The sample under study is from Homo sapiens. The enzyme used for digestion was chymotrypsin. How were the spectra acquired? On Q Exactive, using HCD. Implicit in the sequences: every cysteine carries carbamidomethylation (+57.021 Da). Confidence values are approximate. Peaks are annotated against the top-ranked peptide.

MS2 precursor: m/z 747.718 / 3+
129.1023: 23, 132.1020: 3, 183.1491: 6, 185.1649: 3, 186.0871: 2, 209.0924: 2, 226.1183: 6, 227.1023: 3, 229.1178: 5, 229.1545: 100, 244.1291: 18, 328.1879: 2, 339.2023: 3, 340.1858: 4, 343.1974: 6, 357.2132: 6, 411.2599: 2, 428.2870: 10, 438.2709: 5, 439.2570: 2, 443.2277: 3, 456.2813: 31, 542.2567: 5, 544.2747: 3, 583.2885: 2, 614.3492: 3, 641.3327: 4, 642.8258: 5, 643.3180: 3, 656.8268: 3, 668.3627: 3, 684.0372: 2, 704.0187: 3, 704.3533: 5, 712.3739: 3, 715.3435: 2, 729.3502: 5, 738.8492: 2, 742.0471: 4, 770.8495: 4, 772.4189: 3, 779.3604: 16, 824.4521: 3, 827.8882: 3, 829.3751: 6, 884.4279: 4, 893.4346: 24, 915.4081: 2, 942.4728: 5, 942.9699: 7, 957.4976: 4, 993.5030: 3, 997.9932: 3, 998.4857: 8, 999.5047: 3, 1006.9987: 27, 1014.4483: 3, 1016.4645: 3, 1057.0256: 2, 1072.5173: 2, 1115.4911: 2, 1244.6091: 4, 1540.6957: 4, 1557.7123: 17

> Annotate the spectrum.
ion	m/z
y2	229.15
b4	456.28
b19 2+	1007.00
y17 2+	893.43
b2	244.13
a4	428.29
b19-NH3 2+	998.49
y18 2+	942.97
b2-H2O	226.12
b3	357.21
DL internal	229.12
b12 2+	642.83
PDNSK internal	542.26
b18 2+	942.47
b4-H2O	438.27
b3-NH3	340.19
precursor-NH3 3+	742.05
y17-H2O 2+	884.43
y9	957.50
y12	1244.61
b6	668.36
y1	132.10
b19-H2O 2+	997.99
y7	772.42
KNAE internal	443.23
b3-H2O	339.20
b2-NH3	227.10
y19 2+	999.50
NA internal	186.09
y10	1072.52
DLV internal	328.19
b4-NH3	439.26
y20 2+	1057.03

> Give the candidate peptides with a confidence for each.
KDLVPDNSKTADNATKNAEPL
Probability correct: 99%

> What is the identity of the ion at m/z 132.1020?
The signal at m/z 132.1020 corresponds to y1, namely the last residue (L), charge 1+.

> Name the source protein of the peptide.
RNA transcription, translation and transport factor protein (RTRAF, Q9Y224), residues 100 to 120.

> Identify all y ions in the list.
y1, y2, y7, y9, y10, y12, y17, y18, y19 and y20.

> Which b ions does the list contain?
b2, b3, b4, b6, b12, b18 and b19.